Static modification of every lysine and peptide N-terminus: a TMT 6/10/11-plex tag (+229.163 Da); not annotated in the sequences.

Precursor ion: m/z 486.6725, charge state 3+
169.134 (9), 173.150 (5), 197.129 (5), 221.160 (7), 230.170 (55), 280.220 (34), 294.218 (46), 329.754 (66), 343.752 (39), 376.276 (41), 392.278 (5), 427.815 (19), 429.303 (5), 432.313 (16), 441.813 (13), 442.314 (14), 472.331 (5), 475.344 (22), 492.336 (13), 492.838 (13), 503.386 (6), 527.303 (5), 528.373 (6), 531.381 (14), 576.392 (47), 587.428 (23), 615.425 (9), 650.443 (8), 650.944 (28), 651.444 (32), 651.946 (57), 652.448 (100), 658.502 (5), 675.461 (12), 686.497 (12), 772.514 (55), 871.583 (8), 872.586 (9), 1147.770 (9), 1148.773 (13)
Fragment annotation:
376.276: y1 +K
475.344: y2 +V
576.392: y3 +T
675.461: y4 +V
772.514: y5 +P
871.583: y6 +V
587.428: b1 +K
294.218: b1^2
686.497: b2 +V
343.752: b2^2
392.278: b3^2 +P
441.813: b4^2 +V
492.336: b5^2 +T
658.502: a2
230.170: intact tag
442.314: b4^2+i
492.838: b5^2+i
Candidate: KVPVTVK [0.99]
Explained intensity: 48%
Protein's organism: Drosophila melanogaster
Order not fixed by the main ion series: none

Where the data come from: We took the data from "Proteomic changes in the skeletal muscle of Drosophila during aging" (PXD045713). Sample organism: Drosophila melanogaster. Sample conditions: run type: fraction series; strain: w1118; material: thorax (skeletal muscle), male; mixed conditions: age 1 week and 8 weeks; fraction: 13. Protease used: trypsin. Acquired on Orbitrap Fusion with HCD.